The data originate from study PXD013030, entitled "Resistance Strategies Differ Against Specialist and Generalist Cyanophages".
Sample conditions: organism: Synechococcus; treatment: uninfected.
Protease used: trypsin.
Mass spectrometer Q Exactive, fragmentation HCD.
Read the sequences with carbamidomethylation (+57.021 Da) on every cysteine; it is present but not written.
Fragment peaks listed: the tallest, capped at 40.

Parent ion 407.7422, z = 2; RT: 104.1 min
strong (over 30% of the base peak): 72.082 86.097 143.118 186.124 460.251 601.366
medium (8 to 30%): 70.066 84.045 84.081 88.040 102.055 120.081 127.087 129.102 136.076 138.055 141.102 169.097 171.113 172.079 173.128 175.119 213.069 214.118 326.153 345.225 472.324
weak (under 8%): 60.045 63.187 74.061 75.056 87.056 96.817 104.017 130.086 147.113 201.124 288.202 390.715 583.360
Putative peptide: NVEALLR
Chance of being right: 95%
Could also be: none
PTMs: none; Theoretical neutral mass: 813.4709 Da; Mass error: -1.2 ppm; Bonds covered: 4 of 6
Annotation: imm L/I (86.10), a2 (186.12), imm V (72.08), y5 (601.37), y1 (175.12), y4 (472.32), b2 (214.12), imm E (102.06), imm E-H2O (84.05), y2 (288.20), a1 (87.06), y5-H2O (583.36)